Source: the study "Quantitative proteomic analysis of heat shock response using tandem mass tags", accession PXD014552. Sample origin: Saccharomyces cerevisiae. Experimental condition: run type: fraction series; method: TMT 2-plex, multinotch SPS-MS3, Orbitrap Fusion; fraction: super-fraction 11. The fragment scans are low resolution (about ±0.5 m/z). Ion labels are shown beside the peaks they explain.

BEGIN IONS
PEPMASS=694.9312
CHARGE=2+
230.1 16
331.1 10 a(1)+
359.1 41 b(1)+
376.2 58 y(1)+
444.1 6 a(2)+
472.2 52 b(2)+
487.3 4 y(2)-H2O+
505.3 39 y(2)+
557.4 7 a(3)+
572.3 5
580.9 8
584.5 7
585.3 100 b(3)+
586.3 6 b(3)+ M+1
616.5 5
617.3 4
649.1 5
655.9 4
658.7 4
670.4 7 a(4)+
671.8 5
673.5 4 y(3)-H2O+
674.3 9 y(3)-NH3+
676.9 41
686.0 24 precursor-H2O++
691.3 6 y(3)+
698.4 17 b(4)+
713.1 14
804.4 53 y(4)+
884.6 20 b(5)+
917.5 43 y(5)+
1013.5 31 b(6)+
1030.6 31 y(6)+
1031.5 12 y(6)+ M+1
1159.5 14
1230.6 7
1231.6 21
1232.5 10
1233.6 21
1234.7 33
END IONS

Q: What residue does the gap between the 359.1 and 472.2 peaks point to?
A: The observed gap, 113.1, agrees with the residue mass of leucine or isoleucine (L/I), 113.1.

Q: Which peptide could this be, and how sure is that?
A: (+229.16)-ELLLWEK(+229.16), probability 90%